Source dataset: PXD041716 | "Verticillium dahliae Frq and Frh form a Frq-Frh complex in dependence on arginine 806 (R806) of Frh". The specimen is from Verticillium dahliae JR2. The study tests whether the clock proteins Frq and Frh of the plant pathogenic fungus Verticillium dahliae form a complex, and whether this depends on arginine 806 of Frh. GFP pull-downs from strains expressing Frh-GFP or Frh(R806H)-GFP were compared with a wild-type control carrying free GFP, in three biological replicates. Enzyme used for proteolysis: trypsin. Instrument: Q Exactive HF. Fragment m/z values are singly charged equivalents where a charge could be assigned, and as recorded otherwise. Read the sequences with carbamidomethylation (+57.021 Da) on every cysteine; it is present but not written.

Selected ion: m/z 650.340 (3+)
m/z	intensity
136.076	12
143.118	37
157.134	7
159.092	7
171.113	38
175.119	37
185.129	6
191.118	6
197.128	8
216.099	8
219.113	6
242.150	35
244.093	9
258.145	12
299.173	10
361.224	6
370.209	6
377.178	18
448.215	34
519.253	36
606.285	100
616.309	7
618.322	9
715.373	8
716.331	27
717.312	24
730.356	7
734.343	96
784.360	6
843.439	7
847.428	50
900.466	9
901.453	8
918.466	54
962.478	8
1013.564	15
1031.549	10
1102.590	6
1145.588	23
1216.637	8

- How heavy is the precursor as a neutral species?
  Neutral mass = 3 × (m/z − 1.00728) = 1947.998 Da.

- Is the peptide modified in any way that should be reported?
  Modifications to report: none.

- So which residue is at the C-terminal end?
  Arginine, symbol R.

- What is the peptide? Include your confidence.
    AVAFTGSVAGGLAIQSAASDR [confident]

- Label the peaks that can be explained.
  143.118  a2
157.134  int LA-28
171.113  b2
175.119  y1
185.129  int LA
191.118  int AF-28
216.099  y4-17(2+)
219.113  int AF
242.150  b3
258.145  int SVA
299.173  int AGGL
377.178  y3
448.215  y4
519.253  y5
606.285  y6
616.309  b7-18
715.373  b8-18
716.331  y7-18
717.312  y7-17
734.343  y7
843.439  b10-18
847.428  y8
900.466  b11-18
918.466  b11
1031.549  b12
1102.590  b13
1145.588  y12
1216.637  y13